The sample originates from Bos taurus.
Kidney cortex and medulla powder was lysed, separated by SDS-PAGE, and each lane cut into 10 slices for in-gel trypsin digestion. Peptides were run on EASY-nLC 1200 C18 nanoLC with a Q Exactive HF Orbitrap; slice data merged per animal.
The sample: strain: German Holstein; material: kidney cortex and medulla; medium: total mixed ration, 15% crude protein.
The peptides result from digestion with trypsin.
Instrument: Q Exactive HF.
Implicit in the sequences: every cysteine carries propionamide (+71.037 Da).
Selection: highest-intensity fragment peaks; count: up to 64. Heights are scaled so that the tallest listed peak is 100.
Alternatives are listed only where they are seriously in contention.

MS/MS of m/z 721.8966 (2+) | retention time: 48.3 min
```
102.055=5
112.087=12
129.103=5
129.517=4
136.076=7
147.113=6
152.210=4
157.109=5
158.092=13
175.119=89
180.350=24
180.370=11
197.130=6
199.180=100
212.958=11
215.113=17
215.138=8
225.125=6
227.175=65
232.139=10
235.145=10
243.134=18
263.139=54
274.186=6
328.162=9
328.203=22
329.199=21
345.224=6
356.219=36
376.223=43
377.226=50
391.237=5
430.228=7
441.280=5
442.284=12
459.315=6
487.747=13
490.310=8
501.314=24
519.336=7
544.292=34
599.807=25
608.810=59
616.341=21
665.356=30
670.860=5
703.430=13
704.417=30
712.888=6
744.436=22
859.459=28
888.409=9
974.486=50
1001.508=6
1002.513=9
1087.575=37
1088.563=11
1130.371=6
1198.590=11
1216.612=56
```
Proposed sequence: IIELDDKDQVVR
Probability: 99%
PTMs: none; Formula: C62H107N17O22; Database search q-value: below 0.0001; Protein match: gamma-butyrobetaine dioxygenase (BBOX1, F1N4U6); Location: 277-288
Interpreted peaks:
```
102.055=5 immonium E
112.087=12 immonium R-NH3
129.103=5 unknown
129.517=4 unknown
136.076=7 unknown
147.113=6 unknown
152.210=4 unknown
157.109=5 y1-H2O
158.092=13 y1-NH3
175.119=89 y1
180.350=24 unknown
180.370=11 unknown
197.130=6 unknown
199.180=100 a2
212.958=11 unknown
215.113=17 unknown
215.138=8 internal-IE-CO
225.125=6 internal-IE-H2O
227.175=65 b2
232.139=10 unknown
235.145=10 unknown
243.134=18 internal-IE
263.139=54 unknown
274.186=6 y2
328.162=9 unknown
328.203=22 unknown
329.199=21 unknown
345.224=6 unknown
356.219=36 b3
376.223=43 unknown
377.226=50 unknown
391.237=5 unknown
430.228=7 y7²⁺
441.280=5 unknown
442.284=12 unknown
459.315=6 unknown
487.747=13 y8²⁺
490.310=8 unknown
501.314=24 y4
519.336=7 unknown
544.292=34 y9²⁺
599.807=25 y10-H2O²⁺
608.810=59 y10²⁺
616.341=21 y5
665.356=30 y11²⁺
670.860=5 unknown
703.430=13 unknown
704.417=30 unknown
712.888=6 precursor-H2O²⁺
744.436=22 y6
859.459=28 y7
888.409=9 unknown
974.486=50 y8
1001.508=6 unknown
1002.513=9 unknown
1087.575=37 y9
1088.563=11 unknown
1130.371=6 unknown
1198.590=11 y10-H2O
1216.612=56 y10
```